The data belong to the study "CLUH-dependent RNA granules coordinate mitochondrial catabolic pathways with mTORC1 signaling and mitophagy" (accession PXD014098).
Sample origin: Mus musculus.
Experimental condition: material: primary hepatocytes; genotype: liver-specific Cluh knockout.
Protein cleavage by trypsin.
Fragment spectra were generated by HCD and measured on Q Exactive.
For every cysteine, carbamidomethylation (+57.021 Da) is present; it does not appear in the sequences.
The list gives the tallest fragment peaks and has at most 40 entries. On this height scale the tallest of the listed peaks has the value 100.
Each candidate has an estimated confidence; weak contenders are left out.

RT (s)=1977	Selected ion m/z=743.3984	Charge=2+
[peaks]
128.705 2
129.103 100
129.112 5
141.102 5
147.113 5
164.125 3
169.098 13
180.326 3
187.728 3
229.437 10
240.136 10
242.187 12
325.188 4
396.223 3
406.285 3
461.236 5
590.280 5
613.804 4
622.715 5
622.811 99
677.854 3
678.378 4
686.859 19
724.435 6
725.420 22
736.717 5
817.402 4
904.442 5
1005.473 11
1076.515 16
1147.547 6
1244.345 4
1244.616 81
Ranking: {"IKPAATSQVEGAGEK": "secure"}
PTMs: none | Elemental formula: C63H108N18O23 | Monoisotopic mass: 1484.7835 Da | Error: -0.8 ppm | Order taken from the database: Q8-V9, G11-E14
Assigned peaks:
- y(1)-H2O, 129.10
- int. PA-CO, 141.10
- y(1), 147.11
- int. PA, 169.10
- int. PAA, 240.14
- b(2), 242.19
- y(5), 461.24
- y(6), 590.28
- y(13)-H2O++, 613.80
- y(13)++, 622.81
- y(14)-H2O++, 677.85
- y(14)++, 686.86
- y(8), 817.40
- y(9), 904.44
- y(10), 1005.47
- y(11), 1076.52
- y(12), 1147.55
- y(13), 1244.62